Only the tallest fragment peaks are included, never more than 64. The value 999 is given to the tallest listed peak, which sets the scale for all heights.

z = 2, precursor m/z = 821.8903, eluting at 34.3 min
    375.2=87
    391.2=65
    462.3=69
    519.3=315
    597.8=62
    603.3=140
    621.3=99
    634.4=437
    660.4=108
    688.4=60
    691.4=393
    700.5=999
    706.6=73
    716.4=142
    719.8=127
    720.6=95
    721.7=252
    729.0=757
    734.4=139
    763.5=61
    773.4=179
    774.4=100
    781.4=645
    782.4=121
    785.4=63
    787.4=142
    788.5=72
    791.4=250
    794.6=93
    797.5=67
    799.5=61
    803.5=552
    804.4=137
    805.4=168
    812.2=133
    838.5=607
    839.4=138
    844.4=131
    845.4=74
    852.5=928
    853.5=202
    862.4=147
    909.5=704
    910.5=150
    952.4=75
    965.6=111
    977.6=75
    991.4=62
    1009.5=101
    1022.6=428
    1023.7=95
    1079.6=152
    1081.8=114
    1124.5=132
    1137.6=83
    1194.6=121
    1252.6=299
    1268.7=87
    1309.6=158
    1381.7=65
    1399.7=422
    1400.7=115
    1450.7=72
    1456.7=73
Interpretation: SVFDD(+57.02)GLAFDGSSIR, probability 25% or (+57.02)-SVFDDGLAFDGSSIR, probability 20% or SVFD(+57.02)DGLAFDGSSIR, probability 5% or other, probability 50%
The doubt is over which residue is modified.
Measured neutral mass: 1641.766 Da
Fragment annotation (best match):
375.2 y3
391.2 y7(2+)
462.3 y4
519.3 y5
597.8 y11(2+)
603.3 b5-H2O
621.3 b5
634.4 y6
660.4 b6-H2O
729.0 y13(2+)
773.4 b7-H2O
774.4 b7-H2O 13C
781.4 y7
782.4 y7 13C
791.4 b7
844.4 b8-H2O
845.4 b8-H2O 13C
852.5 y8
853.5 y8 13C
862.4 b8
965.6 y9
991.4 b9-H2O
1009.5 b9
1022.6 y10
1023.7 y10 13C
1124.5 b10
1194.6 y11
1268.7 b12
1309.6 y12
1450.7 b14-H2O
1456.7 y13

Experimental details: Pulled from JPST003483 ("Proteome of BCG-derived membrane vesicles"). Biological source: Mycobacterium tuberculosis variant bovis BCG. Conditions of this sample: strain: BCG; material: membrane vesicles; extract: SDS-PAGE in-gel tryptic digest. Digestion protease: trypsin. Data were collected on LTQ Orbitrap Velos Pro. Expect fragment mass errors of up to 0.5 m/z.